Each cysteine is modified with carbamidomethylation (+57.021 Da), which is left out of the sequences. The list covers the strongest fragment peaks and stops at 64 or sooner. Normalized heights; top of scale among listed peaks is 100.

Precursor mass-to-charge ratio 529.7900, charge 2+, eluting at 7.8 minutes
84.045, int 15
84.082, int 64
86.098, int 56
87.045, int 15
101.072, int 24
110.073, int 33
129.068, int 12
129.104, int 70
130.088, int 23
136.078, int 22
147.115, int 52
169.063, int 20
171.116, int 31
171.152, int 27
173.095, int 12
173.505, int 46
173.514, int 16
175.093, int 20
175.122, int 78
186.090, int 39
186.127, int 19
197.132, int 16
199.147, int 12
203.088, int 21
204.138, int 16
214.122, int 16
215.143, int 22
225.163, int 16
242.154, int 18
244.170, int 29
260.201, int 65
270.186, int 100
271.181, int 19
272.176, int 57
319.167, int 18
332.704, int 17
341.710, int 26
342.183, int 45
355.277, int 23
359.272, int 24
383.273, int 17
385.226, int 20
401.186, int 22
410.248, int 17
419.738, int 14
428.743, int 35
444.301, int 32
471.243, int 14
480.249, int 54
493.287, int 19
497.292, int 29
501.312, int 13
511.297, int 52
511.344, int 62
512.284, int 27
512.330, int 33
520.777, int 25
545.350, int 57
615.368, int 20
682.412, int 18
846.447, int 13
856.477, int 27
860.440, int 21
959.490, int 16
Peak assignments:
* 147.115 = y1
* 497.292 = y4
* 860.440 = y7
* 199.147 = b2
* 129.104 = y1-H2O
* 130.088 = y1-NH3
* 171.152 = a2
* 84.045 = Imm-E-H2O
* 84.082 = Imm-K-NH3
* 110.073 = Imm-H
* 136.078 = Imm-Y
Putative IDs:
1. VVYEAHNVK, 99%
Mods: none
Formula: C48H75N13O14
Precursor error: +9.3 ppm
Cleavages seen: 3 of 8
Organism: Saccharomyces cerevisiae
Precursor neutral mass: 1057.565 Da
Residues the ladder does not order: Y3-A5, H6-V8

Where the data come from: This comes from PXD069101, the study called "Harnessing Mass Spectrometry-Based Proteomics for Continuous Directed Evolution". Sample: Saccharomyces cerevisiae. The proteins were cleaved with trypsin. Method used for fragmentation: HCD.